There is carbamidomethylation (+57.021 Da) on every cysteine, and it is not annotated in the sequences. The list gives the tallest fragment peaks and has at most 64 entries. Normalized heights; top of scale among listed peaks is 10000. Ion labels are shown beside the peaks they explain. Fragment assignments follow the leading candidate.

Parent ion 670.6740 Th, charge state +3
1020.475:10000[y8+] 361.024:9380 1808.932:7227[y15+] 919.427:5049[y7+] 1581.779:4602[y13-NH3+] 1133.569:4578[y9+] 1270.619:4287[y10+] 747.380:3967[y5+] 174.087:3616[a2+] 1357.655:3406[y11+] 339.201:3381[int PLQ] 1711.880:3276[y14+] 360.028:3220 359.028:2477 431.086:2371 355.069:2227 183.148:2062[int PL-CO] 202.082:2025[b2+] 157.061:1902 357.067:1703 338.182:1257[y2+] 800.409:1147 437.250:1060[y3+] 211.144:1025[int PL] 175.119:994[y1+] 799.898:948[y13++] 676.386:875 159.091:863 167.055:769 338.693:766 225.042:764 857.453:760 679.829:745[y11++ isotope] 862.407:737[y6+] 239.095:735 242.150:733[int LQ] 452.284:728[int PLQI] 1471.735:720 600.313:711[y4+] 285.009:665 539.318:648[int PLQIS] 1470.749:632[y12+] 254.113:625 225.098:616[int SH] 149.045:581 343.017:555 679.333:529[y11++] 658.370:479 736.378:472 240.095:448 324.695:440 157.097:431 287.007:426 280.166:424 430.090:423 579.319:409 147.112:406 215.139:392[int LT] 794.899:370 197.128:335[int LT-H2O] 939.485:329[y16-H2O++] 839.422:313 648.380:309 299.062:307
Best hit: NSPLQISHLTGDFYVYR [very high, 99%]
Calculated mass: 2009.0007 Da; Precursor error: -0.3 ppm; Intensity explained: 64%; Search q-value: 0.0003; Observed mass: 2009.000 Da; Residues the ladder does not order: N1-S2

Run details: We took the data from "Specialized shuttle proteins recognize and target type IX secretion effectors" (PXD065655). The biological material was derived from Flavobacterium johnsoniae. Protein digestion was performed with trypsin. Source instrument: Q Exactive Plus. Multiply charged fragments may be listed at their singly charged m/z, since the data were charge-deconvoluted.